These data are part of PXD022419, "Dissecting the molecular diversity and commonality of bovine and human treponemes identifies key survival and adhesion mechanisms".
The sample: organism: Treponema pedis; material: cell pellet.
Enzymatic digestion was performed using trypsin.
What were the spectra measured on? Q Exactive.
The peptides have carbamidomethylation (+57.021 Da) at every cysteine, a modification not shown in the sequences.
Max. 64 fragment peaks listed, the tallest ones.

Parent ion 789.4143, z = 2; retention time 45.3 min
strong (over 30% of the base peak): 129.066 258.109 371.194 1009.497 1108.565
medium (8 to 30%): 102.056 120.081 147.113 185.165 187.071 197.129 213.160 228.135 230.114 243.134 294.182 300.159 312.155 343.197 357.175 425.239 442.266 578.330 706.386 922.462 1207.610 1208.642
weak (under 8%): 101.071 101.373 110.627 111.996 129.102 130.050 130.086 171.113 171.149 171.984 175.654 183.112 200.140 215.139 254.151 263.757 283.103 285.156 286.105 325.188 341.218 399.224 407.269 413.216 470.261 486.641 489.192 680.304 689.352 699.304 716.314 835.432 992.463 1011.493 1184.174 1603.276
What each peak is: y1 = 147.11; y2 = 294.18; y3 = 407.27; y5 = 578.33; y6 = 706.39; y7 = 835.43; y8 = 922.46; y9 = 1009.50; y10 = 1108.57; b2 = 129.07; b3 = 258.11; b4 = 371.19; b5 = 470.26; y1-H2O = 129.10; y1-NH3 = 130.09; y9-NH3 = 992.46; a2 = 101.07; a3 = 230.11; a4 = 343.20; a5 = 442.27; int IV-CO = 185.17; int GE = 187.07; int NL-CO = 200.14; int IV = 213.16; int EI-CO = 215.14; int NL = 228.14; int EI = 243.13; int GNL = 285.16; int GEI = 300.16; int GEIV = 399.22; int QGNL = 413.22; imm. E = 102.06; imm. F = 120.08
Candidate peptides:
1. AGEIVVSSEQGNLFK (confidence 0.99)
Theoretical neutral mass: 1576.8097 Da
Precursor mass error: +2.8 ppm
Intensity explained: 78%
Bond coverage: 12 of 14
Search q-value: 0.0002